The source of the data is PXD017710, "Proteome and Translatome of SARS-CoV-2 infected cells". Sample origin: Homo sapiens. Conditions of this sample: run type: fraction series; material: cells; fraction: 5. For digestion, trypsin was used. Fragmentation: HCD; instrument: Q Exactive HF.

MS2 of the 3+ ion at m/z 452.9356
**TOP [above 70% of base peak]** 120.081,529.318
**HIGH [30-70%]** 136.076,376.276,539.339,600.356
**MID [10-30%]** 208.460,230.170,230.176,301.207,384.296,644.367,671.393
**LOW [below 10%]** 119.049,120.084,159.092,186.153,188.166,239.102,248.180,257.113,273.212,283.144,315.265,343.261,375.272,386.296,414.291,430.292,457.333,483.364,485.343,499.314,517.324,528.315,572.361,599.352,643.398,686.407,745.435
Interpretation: [TMT6plex]-ALDAAFYK[TMT6plex]
Certainty: near certain
Close rivals: n/a
Elemental formula: C59[13C]8H103N11[15N]2O16; Precursor mass error: -0.4 ppm; Cleavages seen: 7 of 7; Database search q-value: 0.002; Species: Homo sapiens; Observed mass: 1355.785 Da; Residues whose order the peaks leave open: none
Assignments:
immonium F 120.08
b3 529.32
b4 600.36
y1 376.28
immonium Y 136.08
y2 539.34
cleaved tag 230.17
b5 671.39
b1 301.21
b2 414.29
a1 273.21
a5 643.40
a4 572.36
y3 686.41
a2 386.30